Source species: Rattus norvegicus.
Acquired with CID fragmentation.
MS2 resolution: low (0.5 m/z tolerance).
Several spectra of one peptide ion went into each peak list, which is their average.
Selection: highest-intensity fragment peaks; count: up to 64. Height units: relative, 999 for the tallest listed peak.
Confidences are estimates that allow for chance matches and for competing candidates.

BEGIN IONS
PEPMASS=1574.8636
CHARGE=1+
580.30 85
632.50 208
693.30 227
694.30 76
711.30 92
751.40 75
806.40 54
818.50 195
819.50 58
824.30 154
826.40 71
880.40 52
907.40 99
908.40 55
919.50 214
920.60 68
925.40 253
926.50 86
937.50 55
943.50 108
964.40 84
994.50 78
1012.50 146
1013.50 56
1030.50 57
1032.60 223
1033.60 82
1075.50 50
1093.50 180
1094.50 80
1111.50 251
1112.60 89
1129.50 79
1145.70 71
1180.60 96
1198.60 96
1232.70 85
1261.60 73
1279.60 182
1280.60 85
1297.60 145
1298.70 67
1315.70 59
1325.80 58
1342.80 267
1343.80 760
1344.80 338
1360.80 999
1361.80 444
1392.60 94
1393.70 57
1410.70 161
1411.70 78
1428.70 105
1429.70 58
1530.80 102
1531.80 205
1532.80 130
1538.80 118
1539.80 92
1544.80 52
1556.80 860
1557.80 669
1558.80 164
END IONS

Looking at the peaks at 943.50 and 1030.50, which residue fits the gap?
With a residue mass of 87.03, serine (S) matches the gap of 87.00.

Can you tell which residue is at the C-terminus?
Lysine (K)

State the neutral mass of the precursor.
Using (m/z − 1.00728) × 1, the mass is 1573.856 Da.

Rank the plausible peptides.
1) VDQSILTGESVSVIK (0.99)

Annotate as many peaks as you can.
632.50 = y6, 818.50 = y8, 919.50 = y9, 1032.60 = y10, 1145.70 = y11, 1232.70 = y12, 1360.80 = y13, 943.50 = b9, 1030.50 = b10, 1315.70 = b13, 1428.70 = b14, 1342.80 = y13-18, 1343.80 = y13-17, 925.40 = b9-18, 1012.50 = b10-18, 1111.50 = b11-18, 1198.60 = b12-18, 1297.60 = b13-18, 1410.70 = b14-18, 1556.80 = parent-18, 819.50 = y8+i, 920.60 = y9+i, 926.50 = b9-18+i, 1013.50 = b10-18+i, 1033.60 = y10+i, 1112.60 = b11-18+i, 1298.70 = b13-18+i, 1344.80 = y13-17+i, 1361.80 = y13+i, 1411.70 = b14-18+i, 1429.70 = b14+i

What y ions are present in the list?
y6, y8, y9, y10, y11, y12 and y13.

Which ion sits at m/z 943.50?
m/z 943.50 corresponds to b9, i.e. the first 9 residues (VDQSILTGE), charge 1+.

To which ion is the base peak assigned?
The ion at m/z 1360.80 is y13, corresponding to the last 13 residues (QSILTGESVSVIK), charge 1+.

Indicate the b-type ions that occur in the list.
b9, b10, b13 and b14.